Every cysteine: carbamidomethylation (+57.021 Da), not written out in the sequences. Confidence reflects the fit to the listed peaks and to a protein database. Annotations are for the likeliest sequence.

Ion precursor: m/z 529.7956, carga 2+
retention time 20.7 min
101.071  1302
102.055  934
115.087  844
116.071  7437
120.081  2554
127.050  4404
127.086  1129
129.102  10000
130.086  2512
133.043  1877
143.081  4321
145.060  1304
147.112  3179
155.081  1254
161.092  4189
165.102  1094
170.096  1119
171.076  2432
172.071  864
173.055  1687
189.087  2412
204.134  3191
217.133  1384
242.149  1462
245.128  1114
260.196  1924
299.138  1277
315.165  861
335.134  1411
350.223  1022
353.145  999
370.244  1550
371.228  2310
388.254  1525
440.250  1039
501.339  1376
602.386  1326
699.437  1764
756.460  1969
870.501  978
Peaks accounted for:
101.071: imm Q
129.102: y1-H2O
130.086: y1-NH3
147.112: y1
161.092: a2
171.076: b2-H2O
189.087: b2
260.196: y2
350.223: y6^2
370.244: y3-H2O
371.228: y3-NH3
388.254: y3
440.250: int. PTIQ
501.339: y4
602.386: y5
699.437: y6
756.460: y7
870.501: y8
Hits:
1. STNGPTIQLK [0.99]
Molecular formula: C45H79N13O16; Calculated mass: 1057.5768 Da; Intensity explained: 50%; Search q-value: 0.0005; Organism: Equus caballus

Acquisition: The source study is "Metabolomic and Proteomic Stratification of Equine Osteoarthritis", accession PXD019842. The sample was obtained from Equus caballus. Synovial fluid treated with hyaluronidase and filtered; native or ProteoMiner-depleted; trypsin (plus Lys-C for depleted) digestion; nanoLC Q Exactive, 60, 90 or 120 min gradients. Sample details: material: synovial fluid; extract: ProteoMiner depleted. Peptides were produced with trypsin as the protease. Acquisition was done on Q Exactive.